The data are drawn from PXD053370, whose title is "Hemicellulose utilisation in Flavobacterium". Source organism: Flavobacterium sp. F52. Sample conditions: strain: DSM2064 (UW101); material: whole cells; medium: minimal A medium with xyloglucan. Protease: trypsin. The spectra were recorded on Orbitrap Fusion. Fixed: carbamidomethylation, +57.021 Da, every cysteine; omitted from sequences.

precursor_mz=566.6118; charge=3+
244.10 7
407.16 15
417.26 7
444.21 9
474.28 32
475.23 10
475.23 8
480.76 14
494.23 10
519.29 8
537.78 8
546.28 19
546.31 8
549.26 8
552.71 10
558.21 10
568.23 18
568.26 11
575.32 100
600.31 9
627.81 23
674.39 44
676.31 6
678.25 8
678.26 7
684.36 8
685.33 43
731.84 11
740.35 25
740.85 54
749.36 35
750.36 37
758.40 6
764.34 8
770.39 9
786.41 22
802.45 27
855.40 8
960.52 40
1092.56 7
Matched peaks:
417.26 y4
474.28 y5 +G
575.32 y6 +T
674.39 y7 +V
802.45 y8 +Q
960.52 y10 +GT
480.76 y10^2
546.28 y11^2 +M
627.81 y12^2 +Y
685.33 y13^2 +D
749.36 y14^2 +Q
444.21 b4
740.35 y14-H2O^2
740.85 y14-NH3^2
407.16 int(QDY)
Top candidate: TVQDYMGTQVTGGGRK [65%]; or TVQDYMGTQVTGNRK [35%]